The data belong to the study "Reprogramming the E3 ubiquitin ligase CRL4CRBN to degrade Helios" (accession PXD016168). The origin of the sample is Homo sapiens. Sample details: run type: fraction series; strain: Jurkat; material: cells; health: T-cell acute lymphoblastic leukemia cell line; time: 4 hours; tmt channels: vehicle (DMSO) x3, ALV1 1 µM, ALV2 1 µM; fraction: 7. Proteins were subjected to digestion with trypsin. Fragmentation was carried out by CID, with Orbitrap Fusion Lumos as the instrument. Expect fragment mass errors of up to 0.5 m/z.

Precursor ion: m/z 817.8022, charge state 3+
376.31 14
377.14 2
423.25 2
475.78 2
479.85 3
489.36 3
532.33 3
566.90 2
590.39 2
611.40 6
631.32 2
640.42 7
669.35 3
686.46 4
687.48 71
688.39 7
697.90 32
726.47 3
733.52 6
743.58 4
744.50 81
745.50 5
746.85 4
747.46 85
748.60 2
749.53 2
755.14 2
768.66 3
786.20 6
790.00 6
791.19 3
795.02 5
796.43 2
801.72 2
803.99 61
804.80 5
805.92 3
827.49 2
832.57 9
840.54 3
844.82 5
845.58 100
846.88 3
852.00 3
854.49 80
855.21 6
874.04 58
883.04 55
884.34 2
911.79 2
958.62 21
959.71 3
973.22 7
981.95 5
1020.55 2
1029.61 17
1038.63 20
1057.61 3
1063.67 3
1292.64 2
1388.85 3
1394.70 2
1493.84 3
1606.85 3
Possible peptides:
- [TMT6plex]-FPHPIEISEDVITGPTIK[TMT6plex] (very strong, 99%)
Formula: C108[13C]8H185N23[15N]2O32; Intensity explained: 84%; Bonds covered: 12 of 17; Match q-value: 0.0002; Protein: Natural cytotoxicity triggering receptor 3 ligand 1 (NCR3LG1, Q68D85); Residues: 184-201; Neutral mass: 2450.385 Da
Fragment annotation:
376.31 14 y1+
377.14 2 none
423.25 2 y6++
475.78 2 b6++
479.85 3 y7++
489.36 3 y2+
532.33 3 b7++
566.90 2 none
590.39 2 y3+
611.40 6 b3+
631.32 2 none
640.42 7 b9++
669.35 3 none
686.46 4 none
687.48 71 y4+
688.39 7 y4+ isotope
697.90 32 b10++
726.47 3 y5-H2O+
733.52 6 none
743.58 4 none
744.50 81 y5+
745.50 5 y5+ isotope
746.85 4 none
747.46 85 b11++
748.60 2 none
749.53 2 none
755.14 2 none
768.66 3 none
786.20 6 none
790.00 6 none
791.19 3 none
795.02 5 b12-H2O++
796.43 2 none
801.72 2 none
803.99 61 b12++
804.80 5 none
805.92 3 none
827.49 2 y6-H2O+
832.57 9 none
840.54 3 none
844.82 5 none
845.58 100 y6+
846.88 3 none
852.00 3 none
854.49 80 b13++
855.21 6 none
874.04 58 b14-H2O++
883.04 55 b14++
884.34 2 none
911.79 2 none
958.62 21 y7+
959.71 3 y7+ isotope
973.22 7 none
981.95 5 b16++
1020.55 2 none
1029.61 17 none
1038.63 20 none
1057.61 3 y8+
1063.67 3 b7+
1292.64 2 none
1388.85 3 y11+
1394.70 2 b10+
1493.84 3 b11+
1606.85 3 b12+